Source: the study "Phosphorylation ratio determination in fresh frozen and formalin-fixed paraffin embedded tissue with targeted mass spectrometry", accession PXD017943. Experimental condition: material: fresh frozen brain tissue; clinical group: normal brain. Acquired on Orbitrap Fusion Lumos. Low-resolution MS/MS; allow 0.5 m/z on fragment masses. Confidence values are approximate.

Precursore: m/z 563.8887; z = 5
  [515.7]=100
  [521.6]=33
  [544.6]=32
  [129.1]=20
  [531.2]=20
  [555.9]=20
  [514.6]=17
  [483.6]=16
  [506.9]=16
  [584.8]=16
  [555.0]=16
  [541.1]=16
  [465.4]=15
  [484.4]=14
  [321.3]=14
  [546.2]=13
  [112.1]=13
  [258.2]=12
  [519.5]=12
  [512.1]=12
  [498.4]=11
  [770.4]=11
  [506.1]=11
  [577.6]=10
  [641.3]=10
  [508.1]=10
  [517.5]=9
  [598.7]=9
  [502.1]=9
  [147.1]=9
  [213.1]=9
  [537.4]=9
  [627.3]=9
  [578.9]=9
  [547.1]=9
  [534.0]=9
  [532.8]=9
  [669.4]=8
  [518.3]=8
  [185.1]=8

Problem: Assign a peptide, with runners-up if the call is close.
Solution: DPTQKPSPHPVKPLSAAPVEGS(ph)PDRK - confident

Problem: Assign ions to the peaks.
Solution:
129.1 y1-H2O
147.1 y1
185.1 a2
213.1 b2
258.2 y4++
502.1 y14+++
515.7 y4
532.8 y9++
544.6 prec-H3PO4^5
641.3 y6-H3PO4
770.4 y7-H3PO4